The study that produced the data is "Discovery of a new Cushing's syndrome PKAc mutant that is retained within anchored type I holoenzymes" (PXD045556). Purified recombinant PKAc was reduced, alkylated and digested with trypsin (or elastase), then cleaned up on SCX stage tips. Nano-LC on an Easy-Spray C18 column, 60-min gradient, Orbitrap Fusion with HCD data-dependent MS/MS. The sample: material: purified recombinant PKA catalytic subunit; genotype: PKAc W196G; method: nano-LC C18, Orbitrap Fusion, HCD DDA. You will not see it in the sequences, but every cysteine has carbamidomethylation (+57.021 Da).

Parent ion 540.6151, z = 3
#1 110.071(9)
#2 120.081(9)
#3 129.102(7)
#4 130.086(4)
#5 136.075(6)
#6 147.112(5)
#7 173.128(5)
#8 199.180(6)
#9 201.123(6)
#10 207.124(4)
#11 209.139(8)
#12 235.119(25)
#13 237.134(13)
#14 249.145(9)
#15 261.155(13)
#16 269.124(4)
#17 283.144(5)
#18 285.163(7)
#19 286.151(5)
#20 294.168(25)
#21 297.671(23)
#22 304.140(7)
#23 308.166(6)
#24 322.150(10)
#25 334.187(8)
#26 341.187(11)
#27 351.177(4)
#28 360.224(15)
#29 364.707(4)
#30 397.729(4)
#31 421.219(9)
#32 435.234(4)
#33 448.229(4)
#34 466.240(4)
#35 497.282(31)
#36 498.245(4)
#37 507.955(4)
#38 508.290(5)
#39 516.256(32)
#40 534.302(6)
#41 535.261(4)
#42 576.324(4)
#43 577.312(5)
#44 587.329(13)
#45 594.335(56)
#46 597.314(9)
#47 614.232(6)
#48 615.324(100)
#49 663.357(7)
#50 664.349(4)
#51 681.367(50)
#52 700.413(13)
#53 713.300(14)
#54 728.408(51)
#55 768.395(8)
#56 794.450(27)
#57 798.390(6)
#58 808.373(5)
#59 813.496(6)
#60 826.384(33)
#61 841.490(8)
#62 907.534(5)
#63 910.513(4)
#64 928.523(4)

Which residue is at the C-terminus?
Residue: lysine (K).

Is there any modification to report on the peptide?
Yes, list phosphorylation on T4.

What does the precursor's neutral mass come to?
By the relation M = (m/z − 1.00728) × 3, M is 1618.823 Da.

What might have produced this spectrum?
ERFT[+79.9663]VLISPHVNK
Match probability: 99%

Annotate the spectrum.
ion	m/z
b5-98	615.324
y5	594.335
b6-98	728.408
y6	681.367
b6	826.384
b4-98	516.256
y4	497.282
y7	794.450
int(PH)	235.119
y5^2	297.671
y3	360.224
b5	713.300
y2	261.155
int(HV)	237.134
y6^2	341.187
int(SPH)	322.150
immonium F	120.081
y4^2	249.145
int(SPHV)	421.219
immonium H	110.071
int(HV-28)	209.139
b7-98	841.490
int(PHV)	334.187
y1-18	129.102
int(SPH-18)	304.140
y6-18	663.357
a6	798.390
int(IS)	201.123
b4	614.232
b5-98^2	308.166
y8	907.534
y1	147.112
precursor-98^3 isotope	508.290
int(IS-28)	173.128
b6-18	808.373
b2	286.151
y5-17	577.312
y7^2	397.729
int(ISPH)	435.234
b6-98^2	364.707
b8-98	928.523
int(PHVN)	448.229
b2-17	269.124
precursor-98^3	507.955
y1-17	130.086
y6-18 isotope	664.349
int(HVN)	351.177
int(PH-28)	207.124

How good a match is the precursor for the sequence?
We calculate m/z 540.6150, so the error is +0.1 ppm.

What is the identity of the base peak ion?
Peak m/z 615.324 -> b5-98: the first 5 residues (ERFTV), charge 1+ after loss of phosphoric acid.